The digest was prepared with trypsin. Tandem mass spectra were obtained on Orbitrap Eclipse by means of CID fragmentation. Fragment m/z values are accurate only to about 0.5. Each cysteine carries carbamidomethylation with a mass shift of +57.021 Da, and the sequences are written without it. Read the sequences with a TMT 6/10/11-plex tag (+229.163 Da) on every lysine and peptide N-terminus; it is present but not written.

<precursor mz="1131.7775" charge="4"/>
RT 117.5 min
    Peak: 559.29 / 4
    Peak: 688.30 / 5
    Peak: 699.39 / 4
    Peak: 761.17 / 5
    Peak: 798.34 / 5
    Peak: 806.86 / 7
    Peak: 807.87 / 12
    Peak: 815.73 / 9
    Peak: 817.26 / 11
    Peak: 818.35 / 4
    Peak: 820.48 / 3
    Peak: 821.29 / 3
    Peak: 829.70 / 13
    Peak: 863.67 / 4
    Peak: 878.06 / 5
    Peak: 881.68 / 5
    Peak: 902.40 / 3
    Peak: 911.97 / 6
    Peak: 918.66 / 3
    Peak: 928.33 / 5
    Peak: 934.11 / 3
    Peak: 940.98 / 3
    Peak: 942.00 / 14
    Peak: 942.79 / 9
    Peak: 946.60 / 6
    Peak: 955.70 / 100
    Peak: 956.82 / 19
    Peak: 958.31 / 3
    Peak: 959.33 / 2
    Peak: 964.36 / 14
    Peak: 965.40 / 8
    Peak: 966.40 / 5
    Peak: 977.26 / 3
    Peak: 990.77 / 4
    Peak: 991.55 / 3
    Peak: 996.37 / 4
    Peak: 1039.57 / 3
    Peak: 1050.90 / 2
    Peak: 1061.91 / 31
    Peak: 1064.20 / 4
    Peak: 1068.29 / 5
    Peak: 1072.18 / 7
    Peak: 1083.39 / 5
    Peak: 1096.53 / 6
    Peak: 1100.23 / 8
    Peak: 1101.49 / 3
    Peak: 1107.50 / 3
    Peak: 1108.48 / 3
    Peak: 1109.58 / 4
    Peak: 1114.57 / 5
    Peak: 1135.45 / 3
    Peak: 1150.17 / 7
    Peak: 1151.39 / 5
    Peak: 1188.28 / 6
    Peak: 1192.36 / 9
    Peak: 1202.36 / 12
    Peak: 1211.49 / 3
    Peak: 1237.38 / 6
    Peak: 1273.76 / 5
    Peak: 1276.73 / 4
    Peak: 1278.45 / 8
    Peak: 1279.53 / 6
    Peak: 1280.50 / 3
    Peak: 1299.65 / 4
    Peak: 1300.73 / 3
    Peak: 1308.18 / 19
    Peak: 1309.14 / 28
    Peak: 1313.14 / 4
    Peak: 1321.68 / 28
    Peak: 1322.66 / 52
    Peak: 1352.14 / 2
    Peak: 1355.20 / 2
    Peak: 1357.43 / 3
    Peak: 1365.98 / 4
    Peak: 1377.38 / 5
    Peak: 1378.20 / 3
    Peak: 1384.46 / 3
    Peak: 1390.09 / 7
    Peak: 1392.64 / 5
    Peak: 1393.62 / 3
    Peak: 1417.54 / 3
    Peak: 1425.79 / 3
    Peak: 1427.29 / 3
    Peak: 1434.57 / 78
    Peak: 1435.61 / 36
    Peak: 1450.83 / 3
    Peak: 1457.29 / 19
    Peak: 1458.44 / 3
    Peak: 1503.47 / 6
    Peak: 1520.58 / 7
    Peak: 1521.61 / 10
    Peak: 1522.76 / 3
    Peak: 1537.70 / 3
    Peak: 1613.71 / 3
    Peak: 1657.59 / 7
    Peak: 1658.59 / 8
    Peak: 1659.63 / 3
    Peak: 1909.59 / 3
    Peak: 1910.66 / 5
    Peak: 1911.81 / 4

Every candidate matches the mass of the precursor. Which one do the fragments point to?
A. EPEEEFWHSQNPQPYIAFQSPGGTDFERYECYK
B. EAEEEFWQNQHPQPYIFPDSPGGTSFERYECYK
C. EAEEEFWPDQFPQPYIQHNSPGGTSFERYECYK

Best fit: B
Matches (b and y ions) = 12 for A, 33 for B and 18 for C.

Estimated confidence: confident, 99%
Fragment ions: b3 = 559.29; b4 = 688.30; y3 = 699.39; b5 = 817.26; b5 isotope = 818.35; b11++ = 829.70; b13++ = 942.00; y14++ = 955.70; b6 = 964.36; b6 isotope = 965.40; y16++ = 1061.91; b17++ = 1202.36; b8 = 1278.45; b8 isotope = 1279.53; b19++ = 1308.18; y20++ = 1321.68; y30+++ = 1322.66; b9 = 1392.64; b9 isotope = 1393.62; y22++ = 1434.57; b23++ = 1457.29; b10 = 1520.58; b11 = 1657.59; b11 isotope = 1658.59